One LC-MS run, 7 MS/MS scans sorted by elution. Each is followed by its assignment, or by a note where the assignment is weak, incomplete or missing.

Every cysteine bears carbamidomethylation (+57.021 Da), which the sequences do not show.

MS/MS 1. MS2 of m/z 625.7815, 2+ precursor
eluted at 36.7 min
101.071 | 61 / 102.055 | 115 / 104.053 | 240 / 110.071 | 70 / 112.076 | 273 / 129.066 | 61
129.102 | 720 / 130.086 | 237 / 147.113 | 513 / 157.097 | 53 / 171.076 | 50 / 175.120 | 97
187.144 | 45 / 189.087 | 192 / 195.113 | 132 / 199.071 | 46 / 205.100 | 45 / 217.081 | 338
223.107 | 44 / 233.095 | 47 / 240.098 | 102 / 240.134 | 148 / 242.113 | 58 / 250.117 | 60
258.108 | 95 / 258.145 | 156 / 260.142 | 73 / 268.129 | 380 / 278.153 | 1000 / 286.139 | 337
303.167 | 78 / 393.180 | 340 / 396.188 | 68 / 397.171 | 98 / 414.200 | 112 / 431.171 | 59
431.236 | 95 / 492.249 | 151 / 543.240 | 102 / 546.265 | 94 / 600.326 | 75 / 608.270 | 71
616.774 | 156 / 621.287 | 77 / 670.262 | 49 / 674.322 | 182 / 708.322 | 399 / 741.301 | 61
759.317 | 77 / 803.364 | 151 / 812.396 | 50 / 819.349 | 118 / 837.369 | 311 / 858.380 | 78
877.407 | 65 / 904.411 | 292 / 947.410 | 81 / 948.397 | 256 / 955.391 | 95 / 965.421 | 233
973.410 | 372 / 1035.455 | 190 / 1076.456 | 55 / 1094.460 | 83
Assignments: 147.113 is y1 +K | 278.153 is y2 +M | 393.180 is y3 +D | 492.249 is y4 +V | 621.287 is y5 +E | 708.322 is y6 +S | 837.369 is y7 +E | 965.421 is y8 +Q | 1094.460 is y9 +E | 157.097 is b1 +[+27.9949]-K | 286.139 is b2 +E | 414.200 is b3 +Q | 543.240 is b4 +E | 759.317 is b6 +SE | 858.380 is b7 +V | 973.410 is b8 +D | 130.086 is y1-NH3 | 260.142 is y2-H2O | 819.349 is y7-H2O | 947.410 is y8-H2O | 948.397 is y8-NH3 | 1076.456 is y9-H2O | 268.129 is b2-H2O | 396.188 is b3-H2O | 397.171 is b3-NH3 | 741.301 is b6-H2O | 955.391 is b8-H2O | 129.102 is a1 | 258.145 is a2 | 616.774 is prec-H2O++ | 189.087 is internal-ES-CO | 199.071 is internal-ES-H2O | 217.081 is internal-ES | 240.098 is internal-EQ-H2O | 258.108 is internal-EQ | 101.071 is immonium Q | 102.055 is immonium E | 104.053 is immonium M
Best candidate: [+27.9949]-KEQESEVDMK, fairly high, 90%
Elemental formula: C50H83N13O22S

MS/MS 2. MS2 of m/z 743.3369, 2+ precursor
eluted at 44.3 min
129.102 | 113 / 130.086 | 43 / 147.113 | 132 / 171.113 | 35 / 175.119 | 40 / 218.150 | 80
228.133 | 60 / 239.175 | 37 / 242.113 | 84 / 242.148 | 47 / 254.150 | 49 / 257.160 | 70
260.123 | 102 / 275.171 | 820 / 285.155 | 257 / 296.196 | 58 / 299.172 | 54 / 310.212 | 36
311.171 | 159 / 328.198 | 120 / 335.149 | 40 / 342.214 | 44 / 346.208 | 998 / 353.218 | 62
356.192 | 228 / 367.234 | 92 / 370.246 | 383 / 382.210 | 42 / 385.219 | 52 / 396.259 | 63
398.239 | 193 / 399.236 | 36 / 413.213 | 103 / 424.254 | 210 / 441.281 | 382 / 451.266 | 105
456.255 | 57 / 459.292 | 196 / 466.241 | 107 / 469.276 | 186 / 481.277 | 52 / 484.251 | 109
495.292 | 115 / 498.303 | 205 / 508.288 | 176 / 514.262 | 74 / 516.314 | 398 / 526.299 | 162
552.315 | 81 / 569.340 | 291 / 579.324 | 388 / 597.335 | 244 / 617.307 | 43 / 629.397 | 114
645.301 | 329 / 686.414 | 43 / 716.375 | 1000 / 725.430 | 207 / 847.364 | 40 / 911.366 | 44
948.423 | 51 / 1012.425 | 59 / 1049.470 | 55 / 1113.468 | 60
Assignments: 175.119 is y1 +R | 335.149 is y2 +C | 911.366 is y7 | 1012.425 is y8 +T | 1113.468 is y9 +T | 260.123 is b3 +TGT | 948.423 is y8-CH4SO | 1049.470 is y9-CH4SO | 242.113 is b3-H2O
Best candidate: TGTLTTN[+0.9840]QM[+15.9949]SVCR, low, 45%; else TGTLTTNQ[+0.9840]M[+15.9949]SVCR, very low, 10%

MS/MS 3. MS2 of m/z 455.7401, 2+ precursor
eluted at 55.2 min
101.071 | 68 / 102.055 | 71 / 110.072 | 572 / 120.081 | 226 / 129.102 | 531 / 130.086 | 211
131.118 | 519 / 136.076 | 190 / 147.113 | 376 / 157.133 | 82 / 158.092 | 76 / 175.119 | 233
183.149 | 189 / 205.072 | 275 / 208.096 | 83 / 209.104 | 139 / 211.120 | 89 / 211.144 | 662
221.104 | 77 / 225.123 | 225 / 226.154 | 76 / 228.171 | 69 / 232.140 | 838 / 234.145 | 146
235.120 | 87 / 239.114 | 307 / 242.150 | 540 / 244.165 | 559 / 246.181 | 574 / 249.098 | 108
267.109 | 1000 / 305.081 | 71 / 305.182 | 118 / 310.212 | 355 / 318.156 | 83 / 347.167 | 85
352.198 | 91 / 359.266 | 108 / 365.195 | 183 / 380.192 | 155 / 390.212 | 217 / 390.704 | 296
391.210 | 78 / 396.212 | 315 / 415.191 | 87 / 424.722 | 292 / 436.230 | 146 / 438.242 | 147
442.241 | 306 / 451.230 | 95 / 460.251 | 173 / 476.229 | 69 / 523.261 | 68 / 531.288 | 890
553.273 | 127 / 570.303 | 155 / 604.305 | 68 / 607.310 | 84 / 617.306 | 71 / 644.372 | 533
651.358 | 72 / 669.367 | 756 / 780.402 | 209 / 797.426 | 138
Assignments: 175.119 is y1 +R | 232.140 is y2 +G | 347.167 is y3 +D | 460.251 is y4 +L | 531.288 is y5 +A | 644.372 is y6 +I | 267.109 is b2 +[+27.9949]-TH | 380.192 is b3 +I | 451.230 is b4 +A | 158.092 is y1-NH3 | 442.241 is y4-H2O | 249.098 is b2-H2O | 102.055 is a1 | 239.114 is a2 | 352.198 is a3 | 110.072 is immonium H
Best candidate: [+27.9949]-THIALDGR, medium, 65%; else T[+27.9949]HIALDGR, very low, 20%

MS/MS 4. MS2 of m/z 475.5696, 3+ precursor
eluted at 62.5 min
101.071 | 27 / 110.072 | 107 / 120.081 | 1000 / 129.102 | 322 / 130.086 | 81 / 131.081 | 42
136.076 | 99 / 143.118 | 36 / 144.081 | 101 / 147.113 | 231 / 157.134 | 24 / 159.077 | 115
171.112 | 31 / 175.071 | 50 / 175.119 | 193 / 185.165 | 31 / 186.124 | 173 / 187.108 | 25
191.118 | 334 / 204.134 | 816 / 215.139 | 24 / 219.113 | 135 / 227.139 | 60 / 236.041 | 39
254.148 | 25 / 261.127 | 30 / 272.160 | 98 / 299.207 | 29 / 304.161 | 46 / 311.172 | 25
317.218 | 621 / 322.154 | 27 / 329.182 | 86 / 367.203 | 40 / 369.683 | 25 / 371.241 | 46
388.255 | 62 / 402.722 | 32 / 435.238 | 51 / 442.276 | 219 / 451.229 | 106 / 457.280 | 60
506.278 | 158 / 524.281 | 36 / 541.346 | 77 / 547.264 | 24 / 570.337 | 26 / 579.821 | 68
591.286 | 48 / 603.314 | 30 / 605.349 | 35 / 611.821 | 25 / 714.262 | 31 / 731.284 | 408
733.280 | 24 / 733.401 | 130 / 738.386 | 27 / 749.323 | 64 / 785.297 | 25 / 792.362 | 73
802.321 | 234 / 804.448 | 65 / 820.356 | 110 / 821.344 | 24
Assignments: 175.119 is y1 +R | 322.154 is y2 +M[+15.9949] | 435.238 is y3 +I | 506.278 is y4 +A | 605.349 is y5 +V | 804.448 is y7 +QA | 402.722 is y7++ | 611.821 is y10++ +FRD | 749.323 is b6 | 820.356 is b7 +A | 371.241 is y3-CH4SO | 442.276 is y4-CH4SO | 541.346 is y5-CH4SO | 451.229 is y8-H2O++ | 579.821 is y10-CH4SO++ | 603.314 is y10-NH3++ | 175.071 is a2 | 792.362 is a7 | 547.264 is internal-FRDQ | 101.071 is immonium Q | 120.081 is immonium F
Best candidate: DSFRDQAVAIM[+15.9949]R, fairly high, 90%
Elemental formula: C59H97N19O20S

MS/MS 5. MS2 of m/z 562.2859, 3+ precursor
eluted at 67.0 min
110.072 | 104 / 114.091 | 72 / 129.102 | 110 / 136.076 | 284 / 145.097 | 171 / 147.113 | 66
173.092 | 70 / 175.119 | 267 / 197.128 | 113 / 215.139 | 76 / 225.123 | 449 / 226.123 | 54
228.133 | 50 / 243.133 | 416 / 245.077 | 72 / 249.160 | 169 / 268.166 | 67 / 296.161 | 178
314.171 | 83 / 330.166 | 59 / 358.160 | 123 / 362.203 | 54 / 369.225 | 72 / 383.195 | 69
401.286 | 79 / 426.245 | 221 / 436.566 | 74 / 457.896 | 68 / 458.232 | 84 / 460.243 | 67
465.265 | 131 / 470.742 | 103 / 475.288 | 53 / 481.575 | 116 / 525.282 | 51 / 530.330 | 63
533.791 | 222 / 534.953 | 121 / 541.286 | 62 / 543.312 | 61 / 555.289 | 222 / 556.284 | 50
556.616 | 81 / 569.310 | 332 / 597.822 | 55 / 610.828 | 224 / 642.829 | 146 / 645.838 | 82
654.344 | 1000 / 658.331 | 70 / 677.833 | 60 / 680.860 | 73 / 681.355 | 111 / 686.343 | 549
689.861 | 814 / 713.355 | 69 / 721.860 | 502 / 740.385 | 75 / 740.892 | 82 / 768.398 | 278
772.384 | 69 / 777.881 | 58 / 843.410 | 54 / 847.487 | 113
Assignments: 175.119 is y1 +R | 401.286 is y3 +LL | 530.330 is y4 +E | 465.265 is y7++ +NRE | 533.791 is y8++ +H | 569.310 is y9++ +A | 642.829 is y10++ +M[+15.9949] | 686.343 is y11++ +S | 457.896 is y11+++ | 721.860 is y12++ +A | 481.575 is y12+++ | 772.384 is y13++ +T | 243.133 is b2 +[+27.9949]-IT | 314.171 is b3 +A | 525.282 is y8-NH3++ | 610.828 is y10-CH4SO++ | 654.344 is y11-CH4SO++ | 677.833 is y11-NH3++ | 689.861 is y12-CH4SO++ | 713.355 is y12-NH3++ | 740.385 is y13-CH4SO++ | 225.123 is b2-H2O | 296.161 is b3-H2O | 383.195 is b4-H2O | 114.091 is a1 | 215.139 is a2 | 556.284 is prec-H2O+++ | 556.616 is prec-NH3+++ | 145.097 is internal-TA-CO | 173.092 is internal-TA | 110.072 is immonium H | 458.232 is y11+++ isotope | 740.892 is y13-CH4SO++ isotope
Best candidate: [+27.9949]-ITASM[+15.9949]AHNREELLR, medium, 80%

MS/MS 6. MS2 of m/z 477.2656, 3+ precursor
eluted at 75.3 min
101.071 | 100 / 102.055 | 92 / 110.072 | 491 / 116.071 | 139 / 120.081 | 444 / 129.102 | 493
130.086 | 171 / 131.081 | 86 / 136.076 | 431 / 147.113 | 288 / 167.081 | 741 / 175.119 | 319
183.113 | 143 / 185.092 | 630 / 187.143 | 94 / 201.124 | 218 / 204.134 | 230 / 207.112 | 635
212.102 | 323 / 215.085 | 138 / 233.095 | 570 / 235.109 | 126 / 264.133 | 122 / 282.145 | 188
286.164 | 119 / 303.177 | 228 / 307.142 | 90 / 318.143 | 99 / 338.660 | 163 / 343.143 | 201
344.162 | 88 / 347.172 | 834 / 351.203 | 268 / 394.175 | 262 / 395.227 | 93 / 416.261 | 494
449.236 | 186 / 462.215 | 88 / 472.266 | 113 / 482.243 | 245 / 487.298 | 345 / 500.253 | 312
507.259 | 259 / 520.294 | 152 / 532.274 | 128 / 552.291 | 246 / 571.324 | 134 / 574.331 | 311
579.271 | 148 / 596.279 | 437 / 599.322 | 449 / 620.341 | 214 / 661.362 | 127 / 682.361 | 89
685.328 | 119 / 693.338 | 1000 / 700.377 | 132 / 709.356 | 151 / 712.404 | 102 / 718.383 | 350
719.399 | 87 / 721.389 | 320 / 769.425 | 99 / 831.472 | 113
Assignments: -
Best candidate: unknown

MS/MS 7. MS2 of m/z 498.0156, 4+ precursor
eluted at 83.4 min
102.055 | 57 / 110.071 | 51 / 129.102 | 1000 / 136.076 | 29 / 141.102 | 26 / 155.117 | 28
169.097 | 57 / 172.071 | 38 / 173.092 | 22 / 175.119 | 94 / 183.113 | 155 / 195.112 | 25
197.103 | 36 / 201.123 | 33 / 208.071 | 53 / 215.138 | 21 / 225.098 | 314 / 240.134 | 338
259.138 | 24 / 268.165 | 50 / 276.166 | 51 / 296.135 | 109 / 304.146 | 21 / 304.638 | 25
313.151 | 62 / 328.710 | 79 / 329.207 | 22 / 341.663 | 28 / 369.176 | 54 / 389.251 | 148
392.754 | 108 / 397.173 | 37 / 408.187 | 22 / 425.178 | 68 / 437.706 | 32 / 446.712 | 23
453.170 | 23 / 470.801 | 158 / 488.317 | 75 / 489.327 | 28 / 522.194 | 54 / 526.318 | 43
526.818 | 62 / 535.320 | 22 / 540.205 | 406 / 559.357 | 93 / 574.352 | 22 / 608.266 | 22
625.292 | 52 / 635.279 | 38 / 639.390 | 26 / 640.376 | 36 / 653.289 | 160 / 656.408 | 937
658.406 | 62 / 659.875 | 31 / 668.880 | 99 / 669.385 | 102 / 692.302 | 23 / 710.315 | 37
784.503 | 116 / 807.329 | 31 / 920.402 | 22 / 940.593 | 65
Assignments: 175.119 is y1 +R | 276.166 is y2 +T | 389.251 is y3 +L | 488.317 is y4 +V | 559.357 is y5 +A | 656.408 is y6 +P | 328.710 is y6++ | 784.503 is y7 +K | 392.754 is y7++ | 940.593 is y9 +GV | 470.801 is y9++ | 535.320 is y10++ +E | 640.376 is y12++ +N[-17.0265]L | 668.880 is y13++ +G | 225.098 is b2 +SH | 296.135 is b3 +A | 425.178 is b4 +E | 540.205 is b5 +D | 653.289 is b6 +L | 710.315 is b7 +G | 807.329 is b8 +N[-17.0265] | 920.402 is b9 +L | 259.138 is y2-NH3 | 639.390 is y6-NH3 | 526.318 is y10-H2O++ | 659.875 is y13-H2O++ | 522.194 is b5-H2O | 635.279 is b6-H2O | 692.302 is b7-H2O | 197.103 is a2 | 625.292 is a6 | 141.102 is internal-PA-CO | 169.097 is internal-PA | 215.138 is internal-LT | 268.165 is internal-PAV | 397.173 is internal-GN[-17.0265]LE | 453.170 is internal-HAED | 102.055 is immonium E | 110.071 is immonium H | 669.385 is y13++ isotope
Best candidate: SHAEDLGN[-17.0265]LEGVKPAVLTR, medium, 75%

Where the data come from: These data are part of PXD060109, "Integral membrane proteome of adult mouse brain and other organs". The biological material was derived from Mus musculus. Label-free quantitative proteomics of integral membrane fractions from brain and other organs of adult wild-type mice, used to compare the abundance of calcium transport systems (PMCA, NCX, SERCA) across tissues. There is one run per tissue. Conditions of this sample: genotype: wild type; material: heart; extract: integral membrane fraction (carbonate-extracted); time: adult. The digest was prepared with trypsin.